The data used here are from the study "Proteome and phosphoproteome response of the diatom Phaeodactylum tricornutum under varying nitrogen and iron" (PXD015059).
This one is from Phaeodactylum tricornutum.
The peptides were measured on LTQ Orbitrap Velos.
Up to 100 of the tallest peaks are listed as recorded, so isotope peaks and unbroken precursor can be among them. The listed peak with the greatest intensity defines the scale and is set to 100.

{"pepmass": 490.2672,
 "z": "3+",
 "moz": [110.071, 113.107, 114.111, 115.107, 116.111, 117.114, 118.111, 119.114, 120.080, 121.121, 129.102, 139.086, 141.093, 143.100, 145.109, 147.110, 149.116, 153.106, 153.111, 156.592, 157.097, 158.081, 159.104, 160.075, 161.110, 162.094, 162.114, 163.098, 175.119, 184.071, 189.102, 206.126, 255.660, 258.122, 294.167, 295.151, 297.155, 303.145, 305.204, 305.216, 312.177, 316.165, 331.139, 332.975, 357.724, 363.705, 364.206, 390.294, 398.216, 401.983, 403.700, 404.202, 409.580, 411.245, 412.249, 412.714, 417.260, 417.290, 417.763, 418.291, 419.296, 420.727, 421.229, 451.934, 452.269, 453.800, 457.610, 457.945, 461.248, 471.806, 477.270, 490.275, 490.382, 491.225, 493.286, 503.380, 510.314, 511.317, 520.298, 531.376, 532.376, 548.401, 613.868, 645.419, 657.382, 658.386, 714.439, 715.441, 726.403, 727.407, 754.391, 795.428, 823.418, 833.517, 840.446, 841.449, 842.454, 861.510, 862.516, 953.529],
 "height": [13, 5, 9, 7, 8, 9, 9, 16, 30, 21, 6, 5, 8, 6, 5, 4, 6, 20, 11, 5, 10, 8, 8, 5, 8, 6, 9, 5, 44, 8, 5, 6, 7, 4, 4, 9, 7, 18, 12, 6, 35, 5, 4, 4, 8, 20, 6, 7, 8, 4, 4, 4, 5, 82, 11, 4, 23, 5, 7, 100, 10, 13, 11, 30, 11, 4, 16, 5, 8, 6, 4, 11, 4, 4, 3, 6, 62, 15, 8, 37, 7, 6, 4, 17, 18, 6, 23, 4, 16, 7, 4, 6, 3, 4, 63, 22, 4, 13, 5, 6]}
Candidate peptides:
- [iTRAQ8plex]-LLNS[Phospho]FVVHR (prob. 0.99)
Chemical formula: C57[13C]7H106N18[15N]O18P | Calculated monoisotopic mass: 1467.7906 Da | Share of listed intensity explained: 67% | Bond coverage: 8 of 8 | Measured neutral mass: 1467.780 Da | Residues the ladder does not order: none
Fragment ions: y1 (175.119); y2 (312.177); y2^2+ (156.592); y3 (411.245); y3^2+ (206.126); y4 (510.314); y4^2+ (255.660); y5 (657.382); b1 (418.291); b2 (531.376); b3 (645.419); y2-18 (294.167); y2-17 (295.151); y4-17 (493.286); y6-98 (726.403); y6-98^2+ (363.705); y7-98 (840.446); y7-98^2+ (420.727); y8-98 (953.529); y8-98^2+ (477.270); b4-98 (714.439); b5-98 (861.510); a2 (503.380); precursor-98^3+ (457.610); precursor^3+ (490.275); immonium H (110.071); whole tag (305.216); reporter (113.107); reporter (114.111); reporter (115.107); reporter (116.111); reporter (117.114); reporter (118.111); reporter (119.114); reporter (121.121); y6-98^2+ iso1 (364.206); y3 iso1 (412.249); b1 iso1 (419.296); y7-98^2+ iso1 (421.229); precursor-98^3+ iso1 (457.945); y4 iso1 (511.317); b2 iso1 (532.376); y5 iso1 (658.386); b4-98 iso1 (715.441); y6-98 iso1 (727.407); y7-98 iso1 (841.449); y7-98 iso2 (842.454); b5-98 iso1 (862.516)